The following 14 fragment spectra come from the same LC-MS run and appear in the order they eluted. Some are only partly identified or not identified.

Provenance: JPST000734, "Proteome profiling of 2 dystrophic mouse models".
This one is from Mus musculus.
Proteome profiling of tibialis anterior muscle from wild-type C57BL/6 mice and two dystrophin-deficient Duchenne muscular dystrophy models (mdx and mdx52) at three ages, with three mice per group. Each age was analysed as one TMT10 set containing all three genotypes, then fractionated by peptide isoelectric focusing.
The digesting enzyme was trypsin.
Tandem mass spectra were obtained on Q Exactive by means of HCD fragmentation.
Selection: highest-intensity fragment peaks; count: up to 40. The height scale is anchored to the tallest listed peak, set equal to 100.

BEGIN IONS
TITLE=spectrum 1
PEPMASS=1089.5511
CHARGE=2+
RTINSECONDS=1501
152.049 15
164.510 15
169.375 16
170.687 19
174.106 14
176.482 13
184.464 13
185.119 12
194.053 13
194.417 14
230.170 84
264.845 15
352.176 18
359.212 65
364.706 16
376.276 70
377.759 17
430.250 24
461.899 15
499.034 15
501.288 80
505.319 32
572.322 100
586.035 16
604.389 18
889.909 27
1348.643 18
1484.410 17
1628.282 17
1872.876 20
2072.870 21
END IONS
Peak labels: {"376.276": "y1 +K(+229.16)", "505.319": "y2 +E", "604.389": "y3 +V", "1348.643": "y10", "359.212": "b1 +(+229.16)-E", "430.250": "b2 +A", "501.288": "b3 +A", "572.322": "b4 +A", "230.170": "whole tag"}
Suggested sequence: (+229.16)-EAAALGSHGSC(+57.02)SSEVEK(+229.16) as its M+1 isotope (almost certain, 99%)
Matched intensity: 58%
Bonds covered: 8 of 16
Protein's organism: Mus musculus

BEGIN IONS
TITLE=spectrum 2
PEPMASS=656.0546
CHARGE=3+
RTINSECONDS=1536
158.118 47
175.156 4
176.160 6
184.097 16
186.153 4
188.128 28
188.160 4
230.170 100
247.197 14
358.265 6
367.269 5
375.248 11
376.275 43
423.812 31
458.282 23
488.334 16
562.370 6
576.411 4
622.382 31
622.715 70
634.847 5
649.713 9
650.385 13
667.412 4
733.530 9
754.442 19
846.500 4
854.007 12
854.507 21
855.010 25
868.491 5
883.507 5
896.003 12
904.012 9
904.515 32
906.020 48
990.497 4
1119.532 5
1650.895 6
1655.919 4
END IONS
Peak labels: {"376.275": "y1 +K(+229.16)", "733.530": "y2 +K(+229.16)", "367.269": "y2²⁺", "423.812": "y3²⁺ +I", "488.334": "y4²⁺ +E", "667.412": "y7²⁺ +TQE", "754.442": "y9²⁺ +SS", "458.282": "b1 +(+229.16)-K(+100.02)", "990.497": "b6", "1119.532": "b7 +E", "358.265": "y1-H2O", "649.713": "parent-H2O³⁺", "230.170": "whole tag"}
Suggested sequence: (+229.16)-K(+100.02)SSTQEEIK(+229.16)K(+229.16) as its M+1 isotope (highly likely, 90%)
Matched intensity: 38%
Bonds covered: 6 of 9
Protein's organism: Mus musculus

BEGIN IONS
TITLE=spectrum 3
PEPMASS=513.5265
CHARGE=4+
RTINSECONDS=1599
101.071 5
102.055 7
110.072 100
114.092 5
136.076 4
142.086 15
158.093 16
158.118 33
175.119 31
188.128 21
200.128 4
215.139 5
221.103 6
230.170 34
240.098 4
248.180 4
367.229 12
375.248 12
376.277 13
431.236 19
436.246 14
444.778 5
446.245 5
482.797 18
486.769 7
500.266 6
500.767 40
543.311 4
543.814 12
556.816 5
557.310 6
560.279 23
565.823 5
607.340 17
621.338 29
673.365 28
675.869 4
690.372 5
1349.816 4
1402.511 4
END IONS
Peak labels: {"175.119": "y1 +R", "431.236": "y3 +QQ", "560.279": "y4 +E", "673.365": "y5 +L", "436.246": "b4²⁺", "500.767": "b5²⁺ +E", "557.310": "b6²⁺ +L", "621.338": "b7²⁺ +Q", "158.093": "y1-NH3", "101.071": "imm Q", "102.055": "imm E", "110.072": "imm H", "230.170": "whole tag"}
Suggested sequence: (+229.16)-RK(+100.02)QEELQHLEQQR (more likely than not, 70%)

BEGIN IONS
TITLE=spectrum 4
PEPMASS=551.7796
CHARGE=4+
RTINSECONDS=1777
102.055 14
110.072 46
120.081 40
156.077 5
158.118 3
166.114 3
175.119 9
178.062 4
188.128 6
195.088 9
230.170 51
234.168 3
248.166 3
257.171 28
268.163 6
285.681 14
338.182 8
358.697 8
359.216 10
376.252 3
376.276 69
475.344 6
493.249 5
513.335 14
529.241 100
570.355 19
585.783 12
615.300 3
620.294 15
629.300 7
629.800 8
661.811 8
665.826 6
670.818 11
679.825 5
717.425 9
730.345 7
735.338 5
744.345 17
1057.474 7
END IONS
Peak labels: {"376.276": "y1 +K(+229.16)", "513.335": "y2 +H", "257.171": "y2²⁺", "570.355": "y3 +G", "285.681": "y3²⁺", "717.425": "y4 +F", "359.216": "y4²⁺", "358.697": "b5²⁺", "1057.474": "b8 +D(-18.01)ED", "529.241": "b8²⁺", "585.783": "b9²⁺ +I", "629.300": "b10²⁺ +S", "679.825": "b11²⁺ +T", "744.345": "b12²⁺ +E", "620.294": "b10-H2O²⁺", "670.818": "b11-H2O²⁺", "735.338": "b12-H2O²⁺", "195.088": "int GH", "102.055": "imm E", "110.072": "imm H", "120.081": "imm F", "230.170": "whole tag", "629.800": "b10²⁺ 13C"}
Suggested sequence: (+229.16)-ASRGDD(-18.01)EDISTEFGHK(+229.16) (about even, 40%); (+229.16)-ASRGDDED(-18.01)ISTEFGHK(+229.16) (about even, 40%); (+229.16)-ASRGDDE(-18.01)DISTEFGHK(+229.16) (less likely, 5%)
Protein's organism: Mus musculus

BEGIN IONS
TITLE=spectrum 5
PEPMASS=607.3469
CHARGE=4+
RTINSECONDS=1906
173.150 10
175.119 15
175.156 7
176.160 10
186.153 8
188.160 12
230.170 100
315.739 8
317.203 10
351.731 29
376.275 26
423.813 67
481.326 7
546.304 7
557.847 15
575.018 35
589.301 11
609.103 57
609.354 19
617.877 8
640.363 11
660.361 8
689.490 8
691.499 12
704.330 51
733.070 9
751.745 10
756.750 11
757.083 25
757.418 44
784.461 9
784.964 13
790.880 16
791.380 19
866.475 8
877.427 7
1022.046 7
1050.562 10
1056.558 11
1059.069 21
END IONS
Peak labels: {"376.275": "y1 +K(+229.16)", "423.813": "y3²⁺ +LK(+229.16)", "481.326": "y4²⁺ +D", "617.877": "y7²⁺ +GSE", "575.018": "y9³⁺ +MK(+229.16)", "317.203": "b1 +(+229.16)-S", "589.301": "b3 +EE(+14.02)", "704.330": "b4 +D", "790.880": "b10²⁺", "230.170": "whole tag", "791.380": "b10²⁺ 13C"}
Suggested sequence: (+229.16)-SEE(+14.02)DMK(+229.16)GSEDLK(+229.16)K(+229.16) (about even, 45%); (+229.16)-SE(+14.02)EDMK(+229.16)GSEDLK(+229.16)K(+229.16) (about even, 40%)
Protein's organism: Mus musculus

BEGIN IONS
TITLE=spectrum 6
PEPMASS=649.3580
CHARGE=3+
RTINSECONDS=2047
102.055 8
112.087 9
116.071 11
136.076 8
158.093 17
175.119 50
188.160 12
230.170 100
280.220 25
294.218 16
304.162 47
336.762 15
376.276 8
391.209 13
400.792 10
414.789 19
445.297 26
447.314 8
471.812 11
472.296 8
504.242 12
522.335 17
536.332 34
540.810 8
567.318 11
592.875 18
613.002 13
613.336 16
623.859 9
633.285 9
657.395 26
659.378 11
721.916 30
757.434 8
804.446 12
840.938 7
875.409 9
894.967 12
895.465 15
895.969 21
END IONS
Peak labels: {"175.119": "y1 +R", "304.162": "y2 +E", "294.218": "b1²⁺ +(+229.16)-K(+229.16)", "158.093": "y1-NH3", "102.055": "imm E", "112.087": "imm R-NH3", "230.170": "whole tag"}
Suggested sequence: (+229.16)-K(+229.16)IRQSVSEFAER with a calcium ion in place of two protons (+37.947 Da) (unlocalised) (less likely, 25%)

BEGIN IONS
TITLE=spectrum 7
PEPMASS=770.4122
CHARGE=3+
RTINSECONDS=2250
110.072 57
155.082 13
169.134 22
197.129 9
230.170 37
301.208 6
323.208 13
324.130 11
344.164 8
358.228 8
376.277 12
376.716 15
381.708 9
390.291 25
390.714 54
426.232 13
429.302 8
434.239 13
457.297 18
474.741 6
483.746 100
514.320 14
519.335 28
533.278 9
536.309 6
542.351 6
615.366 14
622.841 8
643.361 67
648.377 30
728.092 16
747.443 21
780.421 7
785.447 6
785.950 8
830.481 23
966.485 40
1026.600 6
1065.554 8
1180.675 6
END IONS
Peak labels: {"376.277": "y1 +K(+229.16)", "519.335": "y2 +E(+14.02)", "648.377": "y3 +E", "747.443": "y4 +V", "622.841": "y9²⁺", "301.208": "b1 +(+229.16)-A", "358.228": "b2 +G", "457.297": "b3 +V", "514.320": "b4 +G", "643.361": "b5 +E", "780.421": "b6 +H", "390.714": "b6²⁺", "426.232": "b7²⁺ +A", "966.485": "b8 +D", "483.746": "b8²⁺", "1065.554": "b9 +V", "533.278": "b9²⁺", "830.481": "y5-CH4SO", "1026.600": "y7-CH4SO", "1180.675": "y9-CH4SO", "381.708": "b6-H2O²⁺", "474.741": "b8-H2O²⁺", "429.302": "a3", "615.366": "a5", "155.082": "int PG", "169.134": "int VP-CO", "197.129": "int VP", "324.130": "int GEH", "344.164": "int PVM(+15.99)", "110.072": "imm H", "230.170": "whole tag"}
Suggested sequence: (+229.16)-AGVGEHADVPGPVM(+15.99)VEE(+14.02)K(+229.16) (about even, 50%); (+229.16)-AGVGEHADVP(+15.99)GPVMVEE(+14.02)K(+229.16) (less likely, 35%)

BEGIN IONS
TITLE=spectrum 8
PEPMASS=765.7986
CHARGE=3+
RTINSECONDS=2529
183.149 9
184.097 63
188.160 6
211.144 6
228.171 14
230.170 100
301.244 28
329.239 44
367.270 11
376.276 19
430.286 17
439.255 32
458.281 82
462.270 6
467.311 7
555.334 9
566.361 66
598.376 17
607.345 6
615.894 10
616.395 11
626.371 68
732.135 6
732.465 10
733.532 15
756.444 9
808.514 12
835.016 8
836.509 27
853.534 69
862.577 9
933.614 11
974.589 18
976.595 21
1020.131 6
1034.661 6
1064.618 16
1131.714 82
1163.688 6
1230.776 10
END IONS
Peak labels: {"376.276": "y1 +K(+229.16)", "733.532": "y2 +K(+229.16)", "367.270": "y2²⁺", "862.577": "y3 +E", "933.614": "y4 +A", "467.311": "y4²⁺", "1034.661": "y5 +T", "1131.714": "y6 +P", "566.361": "y6²⁺", "1230.776": "y7 +V", "615.894": "y7²⁺", "835.016": "y10²⁺ +PLK(+100.02)", "329.239": "b1 +(+229.16)-V", "458.281": "b2 +E", "555.334": "b3 +P", "626.371": "b4 +A", "836.509": "b6 +PL", "1064.618": "b7 +K(+100.02)", "1163.688": "b8 +V", "301.244": "a1", "430.286": "a2", "598.376": "a4", "808.514": "a6", "183.149": "int PL-CO", "211.144": "int PL", "439.255": "int PLK(+100.02)", "607.345": "int PAPLK(+100.02)", "756.444": "int PTAEK(+229.16)", "230.170": "whole tag", "616.395": "y7²⁺ 13C"}
Suggested sequence: (+229.16)-VEPAPLK(+100.02)VPTAEK(+229.16)K(+229.16) as its M+1 isotope (highly likely, 90%)
Matched intensity: 78%
Bonds covered: 12 of 13
Protein's organism: Mus musculus

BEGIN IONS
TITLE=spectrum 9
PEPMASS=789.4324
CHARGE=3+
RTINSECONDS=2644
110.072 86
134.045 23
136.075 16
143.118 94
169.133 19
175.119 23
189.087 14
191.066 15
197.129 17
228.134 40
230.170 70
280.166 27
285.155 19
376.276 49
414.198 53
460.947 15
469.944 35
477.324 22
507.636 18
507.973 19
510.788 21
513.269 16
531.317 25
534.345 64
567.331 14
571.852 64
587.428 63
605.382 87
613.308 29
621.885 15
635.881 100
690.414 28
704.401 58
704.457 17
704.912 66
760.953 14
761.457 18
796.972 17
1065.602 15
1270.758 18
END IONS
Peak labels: {"134.045": "y1 +D", "191.066": "y2 +G", "587.428": "b1 +(+229.16)-K(+229.16)", "571.852": "b6²⁺", "1270.758": "b7 +Q", "635.881": "b7²⁺", "760.953": "b9²⁺ +HL", "110.072": "imm H", "230.170": "whole tag", "761.457": "b9²⁺ 13C"}
Suggested sequence: (+229.16)-K(+229.16)PPVFDQHLAPVTASEGD (highly likely, 90%)
Matched intensity: 33%
Bonds covered: 6 of 17
Protein's organism: Mus musculus

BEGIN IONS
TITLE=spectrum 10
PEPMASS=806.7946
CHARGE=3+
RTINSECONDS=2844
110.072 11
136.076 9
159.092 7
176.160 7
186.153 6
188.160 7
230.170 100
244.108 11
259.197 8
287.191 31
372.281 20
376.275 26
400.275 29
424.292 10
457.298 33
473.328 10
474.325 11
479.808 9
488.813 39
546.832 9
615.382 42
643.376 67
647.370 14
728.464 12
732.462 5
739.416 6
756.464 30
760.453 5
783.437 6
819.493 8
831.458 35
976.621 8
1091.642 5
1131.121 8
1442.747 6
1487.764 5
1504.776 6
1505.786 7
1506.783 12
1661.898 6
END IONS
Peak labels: {"376.275": "y1 +K(+229.16)", "424.292": "y3²⁺ +K(+229.16)N", "976.621": "y4 +E", "488.813": "y4²⁺", "1091.642": "y5 +D", "739.416": "y9²⁺", "1661.898": "y11 +PS", "831.458": "y11²⁺", "287.191": "b1 +(+229.16)-G", "400.275": "b2 +I", "457.298": "b3 +G", "643.376": "b4 +W", "756.464": "b5 +I", "479.808": "y4-H2O²⁺", "259.197": "a1", "372.281": "a2", "615.382": "a4", "728.464": "a5", "244.108": "int GW", "159.092": "imm W", "230.170": "whole tag"}
Suggested sequence: (+229.16)-GIGWIPSGSLEDEK(+229.16)NK(+229.16) as its M+1 isotope (almost certain, 99%)
Matched intensity: 78%
Bonds covered: 10 of 15
Protein's organism: Mus musculus

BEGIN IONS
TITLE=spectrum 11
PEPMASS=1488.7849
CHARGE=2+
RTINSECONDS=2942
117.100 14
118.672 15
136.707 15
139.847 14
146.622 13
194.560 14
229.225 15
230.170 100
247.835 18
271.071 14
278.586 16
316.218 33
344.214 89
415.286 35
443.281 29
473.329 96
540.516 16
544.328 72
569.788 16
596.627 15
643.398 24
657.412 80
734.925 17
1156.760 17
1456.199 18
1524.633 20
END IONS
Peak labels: {"473.329": "y2 +PK(+229.16)", "657.412": "y4 +PS", "344.214": "b1 +(+229.16)-N", "443.281": "b2 +V", "544.328": "b3 +T", "643.398": "b4 +V", "316.218": "a1", "415.286": "a2", "230.170": "whole tag"}
Suggested sequence: (+229.16)-NVTVIEGESVTLEC(+57.02)HISGYPSPK(+229.16) as its M+2 isotope (highly likely, 90%)
Matched intensity: 68%
Bonds covered: 6 of 22
Protein's organism: Mus musculus

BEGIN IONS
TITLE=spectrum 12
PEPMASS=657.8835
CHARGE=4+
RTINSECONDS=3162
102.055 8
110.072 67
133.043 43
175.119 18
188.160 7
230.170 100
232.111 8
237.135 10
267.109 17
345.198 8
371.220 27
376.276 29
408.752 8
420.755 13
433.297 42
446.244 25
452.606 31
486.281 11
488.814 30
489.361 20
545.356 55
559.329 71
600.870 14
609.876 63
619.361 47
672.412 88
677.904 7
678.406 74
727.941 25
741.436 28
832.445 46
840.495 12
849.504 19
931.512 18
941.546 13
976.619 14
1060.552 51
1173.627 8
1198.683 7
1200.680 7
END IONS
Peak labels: {"376.276": "y1 +K(+229.16)", "433.297": "y2 +G", "619.361": "y4 +GE", "976.619": "y5 +K(+229.16)", "488.814": "y5²⁺", "545.356": "y6²⁺ +L", "609.876": "y7²⁺ +E", "678.406": "y8²⁺ +H", "452.606": "y8³⁺", "727.941": "y9²⁺ +V", "345.198": "b1 +(+229.16)-D", "446.244": "b2 +T", "559.329": "b3 +L", "672.412": "b4 +L", "832.445": "b5 +C(+57.02)", "931.512": "b6 +V", "1060.552": "b7 +E", "600.870": "y7-H2O²⁺", "840.495": "y11-NH3²⁺", "237.135": "int VH", "267.109": "int HE", "102.055": "imm E", "110.072": "imm H", "133.043": "imm C(cam)", "230.170": "whole tag"}
Suggested sequence: (+229.16)-DTLLC(+57.02)VEIVHELK(+229.16)GEGK(+229.16) as its M+1 isotope (almost certain, 99%)
Matched intensity: 83%
Bonds covered: 15 of 16
Protein's organism: Mus musculus

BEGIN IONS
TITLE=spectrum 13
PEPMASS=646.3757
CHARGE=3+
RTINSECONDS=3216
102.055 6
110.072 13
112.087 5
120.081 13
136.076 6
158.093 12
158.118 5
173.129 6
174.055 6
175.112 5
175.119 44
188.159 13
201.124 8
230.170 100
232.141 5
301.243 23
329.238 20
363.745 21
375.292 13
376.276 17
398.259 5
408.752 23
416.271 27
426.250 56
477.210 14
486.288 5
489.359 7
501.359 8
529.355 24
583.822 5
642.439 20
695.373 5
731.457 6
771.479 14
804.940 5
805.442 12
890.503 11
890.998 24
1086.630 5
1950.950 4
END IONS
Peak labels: {"175.119": "y1 +R", "426.250": "y4²⁺ +K(+229.16)W(+3.99)E", "583.822": "y7²⁺ +SLD", "804.940": "y11²⁺", "329.238": "b1 +(+229.16)-V", "416.271": "b2 +S", "529.355": "b3 +I", "642.439": "b4 +L", "771.479": "b5 +E", "1086.630": "b8 +SLD", "158.093": "y1-NH3", "477.210": "y3-NH3", "398.259": "b2-H2O", "301.243": "a1", "501.359": "a3", "173.129": "int SI-CO", "201.124": "int SI", "102.055": "imm E", "112.087": "imm R-NH3", "230.170": "whole tag"}
Suggested sequence: (+229.16)-VSILESLDK(+229.16)W(+3.99)ER (highly likely, 90%)
Matched intensity: 65%
Bonds covered: 7 of 11
Protein's organism: Mus musculus

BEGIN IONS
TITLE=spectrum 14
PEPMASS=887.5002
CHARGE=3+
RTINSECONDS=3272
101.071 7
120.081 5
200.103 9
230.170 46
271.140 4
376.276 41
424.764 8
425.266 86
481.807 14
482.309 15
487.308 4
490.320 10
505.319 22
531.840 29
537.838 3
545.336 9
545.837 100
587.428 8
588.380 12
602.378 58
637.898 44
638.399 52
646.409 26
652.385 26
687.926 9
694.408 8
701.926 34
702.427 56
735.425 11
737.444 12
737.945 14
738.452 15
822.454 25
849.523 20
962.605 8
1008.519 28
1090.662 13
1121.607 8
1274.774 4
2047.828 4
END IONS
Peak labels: {"376.276": "y1 +K(+229.16)", "505.319": "y2 +E", "652.385": "y3 +F", "587.428": "b1 +(+229.16)-K(+229.16)", "849.523": "b3 +FD", "425.266": "b3²⁺", "962.605": "b4 +L", "481.807": "b4²⁺", "1090.662": "b5 +Q", "545.837": "b5²⁺", "602.378": "b6²⁺ +L", "637.898": "b7²⁺ +A", "701.926": "b8²⁺ +Q", "737.444": "b9²⁺ +A", "487.308": "y2-H2O", "735.425": "y4-CH4SO", "822.454": "y5-CH4SO", "1008.519": "y7-CH4SO", "1121.607": "y8-CH4SO", "200.103": "int AQ", "271.140": "int AQA", "101.071": "imm Q", "120.081": "imm F", "230.170": "whole tag", "482.309": "b4²⁺ 13C", "638.399": "b7²⁺ 13C", "702.427": "b8²⁺ 13C", "737.945": "b9²⁺ 13C", "738.452": "b9²⁺ 13C2"}
Suggested sequence: (+229.16)-K(+229.16)FDLQLAQALGESM(+15.99)FEK(+229.16) as its M+2 isotope (almost certain, 99%)
Matched intensity: 86%
Bonds covered: 11 of 16
Protein's organism: Mus musculus